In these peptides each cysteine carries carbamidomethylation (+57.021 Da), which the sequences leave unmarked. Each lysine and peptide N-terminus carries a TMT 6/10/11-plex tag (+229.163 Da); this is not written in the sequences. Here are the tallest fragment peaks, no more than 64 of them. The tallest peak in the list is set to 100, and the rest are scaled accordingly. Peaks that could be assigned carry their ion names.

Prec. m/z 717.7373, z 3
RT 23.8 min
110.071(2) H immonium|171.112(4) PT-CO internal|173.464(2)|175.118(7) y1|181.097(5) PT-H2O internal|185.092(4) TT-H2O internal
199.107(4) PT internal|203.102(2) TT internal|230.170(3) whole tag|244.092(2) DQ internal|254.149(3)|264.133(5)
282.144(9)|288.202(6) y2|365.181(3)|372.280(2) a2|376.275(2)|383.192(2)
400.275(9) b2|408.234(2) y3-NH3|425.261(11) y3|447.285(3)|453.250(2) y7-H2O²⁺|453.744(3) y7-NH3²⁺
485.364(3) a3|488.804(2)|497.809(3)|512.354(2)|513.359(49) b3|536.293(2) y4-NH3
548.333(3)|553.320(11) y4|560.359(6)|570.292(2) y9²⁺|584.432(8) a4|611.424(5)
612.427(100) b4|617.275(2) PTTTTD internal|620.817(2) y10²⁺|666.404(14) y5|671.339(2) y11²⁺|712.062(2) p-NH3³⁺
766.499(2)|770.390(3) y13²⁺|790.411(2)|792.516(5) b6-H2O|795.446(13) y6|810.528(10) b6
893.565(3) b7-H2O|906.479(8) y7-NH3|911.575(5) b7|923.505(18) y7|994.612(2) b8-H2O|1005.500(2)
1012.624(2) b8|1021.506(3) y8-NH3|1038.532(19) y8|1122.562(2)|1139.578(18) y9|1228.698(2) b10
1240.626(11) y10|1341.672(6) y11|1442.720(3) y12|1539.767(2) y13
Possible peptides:
  GLLVPTTTTDQELQHLR (prob. 99%)
Mods: only the fixed ones
Theoretical neutral mass: 2150.1898 Da
Error: +0.1 ppm
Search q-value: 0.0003
From protein: Eukaryotic translation initiation factor 6 (TIF6, G0S683)
Taxon: Chaetomium thermophilum
Residues whose order the peaks leave open: G1-L2

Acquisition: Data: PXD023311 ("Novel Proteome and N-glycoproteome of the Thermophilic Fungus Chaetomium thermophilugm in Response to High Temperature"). The sample under study is from Thermochaetoides thermophila. Peptides were generated by digestion with trypsin. Acquisition details: instrument Q Exactive Plus, fragmentation HCD.